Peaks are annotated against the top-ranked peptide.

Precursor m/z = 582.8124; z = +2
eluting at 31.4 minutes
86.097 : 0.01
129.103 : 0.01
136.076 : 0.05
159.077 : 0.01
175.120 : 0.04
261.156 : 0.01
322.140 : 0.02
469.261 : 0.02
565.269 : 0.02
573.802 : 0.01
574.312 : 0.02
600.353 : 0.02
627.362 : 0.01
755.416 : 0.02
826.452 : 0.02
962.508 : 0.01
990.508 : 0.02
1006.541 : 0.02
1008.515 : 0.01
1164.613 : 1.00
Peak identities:
m/z 175.12: y1+
m/z 1006.54: y8+
m/z 159.08: b2+
m/z 322.14: b3+
m/z 990.51: b9+
m/z 627.36: y5-NH3+
m/z 755.42: y6-NH3+
m/z 826.45: y7-NH3+
m/z 962.51: a9+
m/z 573.80: prec-H2O++
m/z 1164.61: prec+
m/z 86.10: Imm-L/I
m/z 136.08: Imm-Y
Match: SAYAQAIRER
Confidence: good
Formula: C49H81N17O16
Calculated monoisotopic mass: 1163.6047 Da
Mass error: +4.7 ppm
Explained intensity: 92%
Protein's organism: Homo sapiens
Residues whose order the peaks leave open: S1-A2, A4-E9

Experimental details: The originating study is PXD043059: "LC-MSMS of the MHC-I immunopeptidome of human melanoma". The biological source of the sample is Homo sapiens. Recorded for this sample: extract: MHC class I immunoprecipitated peptides. No protease was used to prepare these peptides. Instrument of acquisition: orbitrap.